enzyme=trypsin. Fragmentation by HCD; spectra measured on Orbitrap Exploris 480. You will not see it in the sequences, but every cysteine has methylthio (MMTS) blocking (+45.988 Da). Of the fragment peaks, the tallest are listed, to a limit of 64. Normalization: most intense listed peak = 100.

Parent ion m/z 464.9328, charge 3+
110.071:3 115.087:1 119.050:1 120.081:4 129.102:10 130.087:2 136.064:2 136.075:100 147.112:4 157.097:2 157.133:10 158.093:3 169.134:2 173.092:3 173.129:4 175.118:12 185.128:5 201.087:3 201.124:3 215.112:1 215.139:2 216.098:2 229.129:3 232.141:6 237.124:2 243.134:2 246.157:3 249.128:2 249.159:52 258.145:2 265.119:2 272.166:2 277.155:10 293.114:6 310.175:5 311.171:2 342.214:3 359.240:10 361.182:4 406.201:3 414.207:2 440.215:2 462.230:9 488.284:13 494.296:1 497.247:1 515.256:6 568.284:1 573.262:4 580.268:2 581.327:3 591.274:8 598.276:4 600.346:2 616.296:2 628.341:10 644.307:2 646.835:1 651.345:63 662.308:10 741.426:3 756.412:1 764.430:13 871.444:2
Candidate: RQETLLASAIYK
Assignment confidence: 99%
Monoisotopic mass: 1391.7773 Da
Error: -0.5 ppm
Intensity explained: 33%
Bonds covered: 8 of 11
Residues whose order the peaks leave open: R1-E3, A9-I10
Marked peaks:
ion	m/z
y1-H2O	129.10
y1-NH3	130.09
Y immonium	136.08
y1	147.11
b4-H2O^2	249.13
y2	310.18
b3	414.21
y4	494.30
b4-H2O	497.25
b4	515.26
y5	581.33
a5	600.35
b5	628.34
b6	741.43
Looks chimeric with: QSLEASLAETEGR, charge 3, m/z 464.23; its peaks: y1 175.12, b2 216.10, y2 232.14, y3 361.18, y4 462.23, y5 591.27, b6 616.30, y6 662.31